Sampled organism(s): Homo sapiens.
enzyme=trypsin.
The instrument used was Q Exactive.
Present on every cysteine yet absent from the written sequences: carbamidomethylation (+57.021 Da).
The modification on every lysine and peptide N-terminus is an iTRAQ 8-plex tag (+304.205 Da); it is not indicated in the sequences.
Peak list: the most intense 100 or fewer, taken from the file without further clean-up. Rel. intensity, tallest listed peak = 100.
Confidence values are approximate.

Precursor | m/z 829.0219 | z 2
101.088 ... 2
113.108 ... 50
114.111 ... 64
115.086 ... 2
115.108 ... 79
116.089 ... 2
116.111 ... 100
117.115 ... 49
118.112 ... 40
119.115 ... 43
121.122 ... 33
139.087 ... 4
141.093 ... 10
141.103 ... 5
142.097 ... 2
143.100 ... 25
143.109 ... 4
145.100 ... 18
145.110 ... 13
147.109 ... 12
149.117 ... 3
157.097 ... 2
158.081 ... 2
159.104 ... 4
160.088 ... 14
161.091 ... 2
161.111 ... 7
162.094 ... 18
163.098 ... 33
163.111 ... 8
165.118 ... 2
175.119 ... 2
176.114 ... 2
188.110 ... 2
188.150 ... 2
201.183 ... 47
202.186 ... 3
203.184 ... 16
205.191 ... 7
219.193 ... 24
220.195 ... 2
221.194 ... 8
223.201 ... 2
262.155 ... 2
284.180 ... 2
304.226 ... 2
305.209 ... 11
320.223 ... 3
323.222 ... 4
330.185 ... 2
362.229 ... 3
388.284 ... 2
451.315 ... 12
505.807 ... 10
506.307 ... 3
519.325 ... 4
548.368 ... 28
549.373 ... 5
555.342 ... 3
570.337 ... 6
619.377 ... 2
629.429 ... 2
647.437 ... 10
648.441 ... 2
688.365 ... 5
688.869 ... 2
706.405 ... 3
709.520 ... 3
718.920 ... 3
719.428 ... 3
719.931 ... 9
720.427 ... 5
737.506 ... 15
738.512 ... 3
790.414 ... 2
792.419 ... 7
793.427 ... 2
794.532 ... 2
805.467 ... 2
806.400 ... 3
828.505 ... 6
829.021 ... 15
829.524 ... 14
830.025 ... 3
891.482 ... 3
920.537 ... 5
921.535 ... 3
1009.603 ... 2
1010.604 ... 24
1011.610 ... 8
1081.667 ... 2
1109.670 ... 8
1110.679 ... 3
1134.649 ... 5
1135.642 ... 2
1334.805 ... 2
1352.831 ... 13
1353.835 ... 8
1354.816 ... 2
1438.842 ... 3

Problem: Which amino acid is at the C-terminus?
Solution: Lysine (K)

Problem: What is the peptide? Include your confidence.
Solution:
#1 KGTDVPK, secure, 98%

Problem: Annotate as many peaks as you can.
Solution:
451.32	y1
548.37	y2
647.44	y3
920.54	y6
737.51	b1
794.53	b2
1010.60	b4
505.81	b4++
1109.67	b5
555.34	b5++
629.43	y3-H2O
709.52	a1
829.02	p++
305.21	cleaved tag
113.11	reporter ion
114.11	reporter ion
115.11	reporter ion
116.11	reporter ion
117.12	reporter ion
118.11	reporter ion
119.12	reporter ion
121.12	reporter ion
506.31	b4++ 13C
549.37	y2 13C
648.44	y3 13C
738.51	b1 13C
829.52	p++ 13C
830.03	p++ 13C2
921.54	y6 13C
1011.61	b4 13C
1110.68	b5 13C

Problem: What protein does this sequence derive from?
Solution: Annexin A2 (ANXA2, P07355), residues 206 to 212 (shared; other genes: 1).

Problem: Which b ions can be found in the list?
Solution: b1, b2, b4 and b5.

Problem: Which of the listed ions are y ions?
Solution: y1, y2, y3 and y6.

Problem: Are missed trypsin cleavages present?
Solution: The peptide has 1, after K1.